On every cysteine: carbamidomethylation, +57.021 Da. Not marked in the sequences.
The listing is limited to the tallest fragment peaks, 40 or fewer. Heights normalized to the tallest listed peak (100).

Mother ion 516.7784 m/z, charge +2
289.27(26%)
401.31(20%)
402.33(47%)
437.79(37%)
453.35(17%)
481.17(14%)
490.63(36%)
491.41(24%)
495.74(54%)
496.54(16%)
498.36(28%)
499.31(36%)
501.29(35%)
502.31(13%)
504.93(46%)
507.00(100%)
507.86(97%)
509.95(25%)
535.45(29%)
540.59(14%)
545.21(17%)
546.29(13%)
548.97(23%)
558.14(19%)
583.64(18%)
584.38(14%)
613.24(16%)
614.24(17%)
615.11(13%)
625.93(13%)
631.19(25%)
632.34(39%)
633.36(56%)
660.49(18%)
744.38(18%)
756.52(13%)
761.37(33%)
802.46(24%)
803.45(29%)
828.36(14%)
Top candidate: ASIEMVLNR
Reliability: 99%
PTMs: none
Molecular formula: C43H77N13O14S
Monoisotopic mass: 1031.5434 Da
Share of listed intensity explained: 27%
Cleavages seen: 6 of 8
Precursor neutral mass: 1031.542 Da
Assignments: 289.27 y2, 401.31 b4, 402.33 y3, 437.79 y7++, 501.29 y4, 502.31 y4 iso1, 613.24 b6-H2O, 631.19 b6, 632.34 y5, 744.38 b7, 761.37 y6

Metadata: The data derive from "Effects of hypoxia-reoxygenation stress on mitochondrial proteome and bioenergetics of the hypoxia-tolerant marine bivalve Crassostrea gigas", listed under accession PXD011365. Derived from Magallana gigas. Sample details: material: gill mitochondria; extract: phosphoprotein-enriched mitochondrial proteins. The protease used was trypsin. Low-resolution MS/MS; allow 0.5 m/z on fragment masses.